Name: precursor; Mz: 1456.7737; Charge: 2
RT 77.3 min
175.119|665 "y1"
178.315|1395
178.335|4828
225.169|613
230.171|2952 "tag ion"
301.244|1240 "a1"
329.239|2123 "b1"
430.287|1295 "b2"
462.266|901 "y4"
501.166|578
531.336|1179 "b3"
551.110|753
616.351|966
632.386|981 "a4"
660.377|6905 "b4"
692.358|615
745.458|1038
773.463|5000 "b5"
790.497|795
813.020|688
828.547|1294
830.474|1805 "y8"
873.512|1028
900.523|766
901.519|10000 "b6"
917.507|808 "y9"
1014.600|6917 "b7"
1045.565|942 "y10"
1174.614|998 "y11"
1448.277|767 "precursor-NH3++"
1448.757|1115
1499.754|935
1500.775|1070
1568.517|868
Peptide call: [TMT6plex]-VTTEIQLPSQSPVEEQSPASLSSLR 99%
Elemental formula: C122[13C]4H211N32[15N]O45; Calculated mass: 2911.5341 Da; Share of listed intensity explained: 70%; Source protein: LIM domain only protein 7 (LMO7, Q8WWI1); Position in protein: 857-881; Species: Homo sapiens; Measured neutral mass: 2911.533 Da

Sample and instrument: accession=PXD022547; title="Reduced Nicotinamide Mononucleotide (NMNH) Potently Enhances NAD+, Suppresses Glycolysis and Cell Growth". Biological source: Homo sapiens. The sample: material: cultured cells. Proteins were subjected to digestion with trypsin. The peptide ions were fragmented by HCD; the mass spectrometer was Orbitrap Fusion Lumos.